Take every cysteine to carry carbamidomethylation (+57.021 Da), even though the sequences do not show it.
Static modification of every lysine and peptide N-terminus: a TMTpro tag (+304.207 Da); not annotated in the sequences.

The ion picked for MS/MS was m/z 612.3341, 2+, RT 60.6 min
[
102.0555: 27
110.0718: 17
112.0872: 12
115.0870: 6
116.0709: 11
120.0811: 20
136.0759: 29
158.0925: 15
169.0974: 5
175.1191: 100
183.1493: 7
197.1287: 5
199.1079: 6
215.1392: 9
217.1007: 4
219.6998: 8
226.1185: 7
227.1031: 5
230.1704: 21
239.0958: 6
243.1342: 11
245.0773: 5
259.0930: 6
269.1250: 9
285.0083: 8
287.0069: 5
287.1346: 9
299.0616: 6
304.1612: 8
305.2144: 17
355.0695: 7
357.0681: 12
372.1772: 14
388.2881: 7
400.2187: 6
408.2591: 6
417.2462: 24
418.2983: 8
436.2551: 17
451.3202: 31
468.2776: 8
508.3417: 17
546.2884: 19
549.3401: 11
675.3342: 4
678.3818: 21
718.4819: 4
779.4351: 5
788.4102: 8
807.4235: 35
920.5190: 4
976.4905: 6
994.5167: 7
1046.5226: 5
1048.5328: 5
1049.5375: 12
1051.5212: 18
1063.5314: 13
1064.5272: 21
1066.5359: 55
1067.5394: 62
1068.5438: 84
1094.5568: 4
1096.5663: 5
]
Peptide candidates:
1) MLEEIER, 99%
Molecular formula: C46[13C]7H91N11[15N]2O17S
Calculated mass: 1222.6552 Da
Error: -1.3 ppm
Intensity explained: 37%
Cleavages seen: 6 of 6
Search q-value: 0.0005
Residues whose order the peaks leave open: none
Fragment ions: 175.1191 is y(1), 807.4235 is b(4), 102.0555 is imm. E, 417.2462 is y(3), 678.3818 is b(3), 546.2884 is y(4), 305.2144 is tag ion, 436.2551 is b(1), 158.0925 is y(1)-NH3, 372.1772 is int LEE, 112.0872 is imm. R-NH3, 549.3401 is b(2), 287.1346 is y(2)-NH3, 788.4102 is y(6), 304.1612 is y(2), 400.2187 is y(3)-NH3, 408.2591 is a(1), 779.4351 is a(4), 675.3342 is y(5)

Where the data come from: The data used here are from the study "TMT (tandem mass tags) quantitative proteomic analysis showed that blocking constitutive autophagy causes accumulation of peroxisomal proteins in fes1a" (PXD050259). Source organism: Arabidopsis thaliana. The proteins were cleaved with trypsin. Tandem mass spectra were obtained on Q Exactive HF by means of HCD fragmentation.